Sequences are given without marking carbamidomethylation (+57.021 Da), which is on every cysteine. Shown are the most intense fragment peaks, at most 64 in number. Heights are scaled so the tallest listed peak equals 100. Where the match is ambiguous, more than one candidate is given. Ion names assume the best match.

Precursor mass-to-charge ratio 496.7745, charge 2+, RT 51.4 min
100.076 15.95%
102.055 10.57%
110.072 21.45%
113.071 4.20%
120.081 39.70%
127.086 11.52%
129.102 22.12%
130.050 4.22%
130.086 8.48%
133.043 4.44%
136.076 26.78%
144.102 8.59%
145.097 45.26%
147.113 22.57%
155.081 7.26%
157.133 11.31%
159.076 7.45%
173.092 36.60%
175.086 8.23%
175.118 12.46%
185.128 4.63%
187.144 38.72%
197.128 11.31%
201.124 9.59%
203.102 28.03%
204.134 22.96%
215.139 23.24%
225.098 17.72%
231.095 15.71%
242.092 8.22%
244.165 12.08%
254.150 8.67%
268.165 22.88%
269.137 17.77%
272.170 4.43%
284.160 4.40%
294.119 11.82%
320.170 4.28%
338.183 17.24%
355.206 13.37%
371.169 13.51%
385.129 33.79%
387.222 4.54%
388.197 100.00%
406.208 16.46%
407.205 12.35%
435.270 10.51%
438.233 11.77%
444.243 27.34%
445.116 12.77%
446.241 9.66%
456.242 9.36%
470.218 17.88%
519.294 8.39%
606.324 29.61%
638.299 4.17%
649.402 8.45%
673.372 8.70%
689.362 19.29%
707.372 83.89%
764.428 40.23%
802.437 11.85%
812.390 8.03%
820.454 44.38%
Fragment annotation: 120.08 is immonium F, 129.10 is y(1)-H2O, 130.09 is y(1)-NH3, 145.10 is a(2), 147.11 is y(1), 155.08 is b(2)-H2O, 173.09 is b(2), 268.17 is b(3)-H2O, 387.22 is b(4), 606.32 is y(5), 689.36 is y(6)-H2O, 707.37 is y(6), 802.44 is y(7)-H2O, 820.45 is y(7)
Top hit: TAITTPNFK
Reliability: 80%

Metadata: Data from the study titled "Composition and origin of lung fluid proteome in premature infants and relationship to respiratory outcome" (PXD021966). Organism(s): Homo sapiens. Sample details: material: tracheal aspirate; clinical group: intubated premature infant with lung injury. The protein sample was treated with trypsin for digestion. Instrument used: Q Exactive. Fragmentation used: HCD.